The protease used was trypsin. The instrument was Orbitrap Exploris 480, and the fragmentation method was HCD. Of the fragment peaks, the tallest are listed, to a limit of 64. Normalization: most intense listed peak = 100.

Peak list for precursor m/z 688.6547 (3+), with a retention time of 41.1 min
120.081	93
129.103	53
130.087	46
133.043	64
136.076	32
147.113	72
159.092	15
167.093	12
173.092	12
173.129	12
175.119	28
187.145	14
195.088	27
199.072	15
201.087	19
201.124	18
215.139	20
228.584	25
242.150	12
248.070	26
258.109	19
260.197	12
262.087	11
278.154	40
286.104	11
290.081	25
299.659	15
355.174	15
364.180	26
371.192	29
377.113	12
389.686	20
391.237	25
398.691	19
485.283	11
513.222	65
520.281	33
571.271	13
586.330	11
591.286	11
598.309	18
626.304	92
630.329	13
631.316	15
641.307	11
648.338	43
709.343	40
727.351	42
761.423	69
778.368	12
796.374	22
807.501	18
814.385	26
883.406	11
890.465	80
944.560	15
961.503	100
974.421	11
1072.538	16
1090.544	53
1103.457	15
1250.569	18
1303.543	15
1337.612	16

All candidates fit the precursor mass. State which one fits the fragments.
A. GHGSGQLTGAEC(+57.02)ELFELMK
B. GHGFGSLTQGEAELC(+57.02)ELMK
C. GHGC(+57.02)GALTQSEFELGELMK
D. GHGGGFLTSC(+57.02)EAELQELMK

Result: D, GHGGGFLTSC(+57.02)EAELQELMK. Matched b and y fragment ions: 5 for A, 5 for B, 5 for C and 20 for D.

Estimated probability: 99%
Matched peaks:
y_8 961.503
immonium F 120.081
b_7 626.304
y_7 890.465
y_1 147.113
y_6 761.423
b_6 513.222
immonium C(cam) 133.043
y_9 1090.544
y_1-H2O 129.103
y_1-NH3 130.087
y_5 648.338
b_8 727.351
y_2 278.154
b_8-H2O 709.343
y_4 520.281
ELQ internal 371.192
b_2 195.088
b_8++ 364.180
b_9 814.385
SC(+57.02) internal 248.070
C(+57.02)E internal 290.081
y_3 391.237
b_9-H2O 796.374
LT internal 215.139
EA internal 201.087
b_9-H2O++ 398.691
QE internal 258.109
a_7 598.309
y_10 1250.569
y_11 1337.612
y_9-H2O 1072.538
b_8-H2O++ 355.174
b_13 1303.543
y_5-NH3 631.316
b_11 1103.457
LT-CO internal 187.145
y_5-H2O 630.329
a_2 167.093
LQ internal 242.150
SC(+57.02)E internal 377.113
EA-CO internal 173.092
b_10 974.421
C(+57.02)E-CO internal 262.087